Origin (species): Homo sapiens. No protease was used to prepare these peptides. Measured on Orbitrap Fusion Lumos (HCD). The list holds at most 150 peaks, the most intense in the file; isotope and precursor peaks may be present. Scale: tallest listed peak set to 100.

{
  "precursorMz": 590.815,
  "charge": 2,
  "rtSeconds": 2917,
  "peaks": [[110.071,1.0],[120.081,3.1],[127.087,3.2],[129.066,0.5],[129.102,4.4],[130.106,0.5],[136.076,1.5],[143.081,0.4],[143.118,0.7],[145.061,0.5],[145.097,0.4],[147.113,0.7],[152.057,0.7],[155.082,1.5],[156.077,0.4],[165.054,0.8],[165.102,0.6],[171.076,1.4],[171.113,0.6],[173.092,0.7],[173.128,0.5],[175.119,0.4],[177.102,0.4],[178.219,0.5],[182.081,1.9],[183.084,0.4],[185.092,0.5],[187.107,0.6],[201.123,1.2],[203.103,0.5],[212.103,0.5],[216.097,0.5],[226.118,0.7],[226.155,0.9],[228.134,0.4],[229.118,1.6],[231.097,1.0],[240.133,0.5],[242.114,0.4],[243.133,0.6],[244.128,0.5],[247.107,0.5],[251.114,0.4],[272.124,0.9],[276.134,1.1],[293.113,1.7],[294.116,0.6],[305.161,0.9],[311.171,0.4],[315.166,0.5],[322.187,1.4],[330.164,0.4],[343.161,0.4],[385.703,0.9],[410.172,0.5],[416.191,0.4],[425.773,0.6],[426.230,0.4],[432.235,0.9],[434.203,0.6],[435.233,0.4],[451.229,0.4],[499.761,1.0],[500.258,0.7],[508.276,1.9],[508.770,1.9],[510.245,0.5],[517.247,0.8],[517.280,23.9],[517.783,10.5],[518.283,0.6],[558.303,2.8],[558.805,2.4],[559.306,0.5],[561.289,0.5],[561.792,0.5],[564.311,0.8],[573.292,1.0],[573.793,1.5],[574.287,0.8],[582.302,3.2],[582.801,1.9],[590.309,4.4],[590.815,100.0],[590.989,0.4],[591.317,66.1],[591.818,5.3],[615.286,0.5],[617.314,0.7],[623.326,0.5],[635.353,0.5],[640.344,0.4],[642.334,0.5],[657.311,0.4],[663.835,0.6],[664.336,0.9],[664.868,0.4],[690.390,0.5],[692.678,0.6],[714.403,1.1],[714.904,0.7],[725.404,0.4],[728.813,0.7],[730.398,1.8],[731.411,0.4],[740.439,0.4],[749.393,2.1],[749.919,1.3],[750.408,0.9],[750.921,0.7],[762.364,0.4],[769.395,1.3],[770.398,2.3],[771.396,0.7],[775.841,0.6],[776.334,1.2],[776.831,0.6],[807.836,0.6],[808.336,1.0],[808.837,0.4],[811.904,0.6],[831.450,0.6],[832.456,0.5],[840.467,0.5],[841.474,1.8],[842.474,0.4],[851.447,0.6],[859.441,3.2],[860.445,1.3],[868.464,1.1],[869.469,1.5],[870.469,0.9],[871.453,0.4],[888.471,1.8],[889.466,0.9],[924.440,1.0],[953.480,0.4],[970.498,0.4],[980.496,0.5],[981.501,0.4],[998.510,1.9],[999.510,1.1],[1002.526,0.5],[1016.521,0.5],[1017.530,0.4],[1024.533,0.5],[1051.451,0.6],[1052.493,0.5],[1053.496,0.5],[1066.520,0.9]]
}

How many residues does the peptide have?
9 amino acid residues.

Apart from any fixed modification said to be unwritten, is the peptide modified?
No.

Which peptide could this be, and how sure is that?
FQRNAIERF - 0.99

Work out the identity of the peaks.
322.187 (y2), 451.229 (y3), 564.311 (y4), 635.353 (y5), 749.393 (y6), 517.280 (y8++), 276.134 (b2), 432.235 (b3), 617.314 (b5), 730.398 (b6), 859.441 (b7), 508.276 (b8++), 305.161 (y2-NH3), 434.203 (y3-NH3), 888.471 (y7-NH3), 1016.521 (y8-NH3), 508.770 (y8-NH3++), 998.510 (b8-NH3), 499.761 (b8-NH3++), 831.450 (a7), 582.302 (prec-NH3++), 590.815 (prec++), 243.133 (internal IE), 120.081 (imm(F)), 517.783 (y8++ isotope), 518.283 (y8++ 2nd isotope), 582.801 (prec-NH3++ isotope), 591.317 (prec++ isotope), 591.818 (prec++ 2nd isotope), 832.456 (a7 isotope), 860.445 (b7 isotope), 889.466 (y7-NH3 isotope), 999.510 (b8-NH3 isotope), 1017.530 (y8-NH3 isotope)

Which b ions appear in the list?
b2, b3, b5, b6, b7 and b8.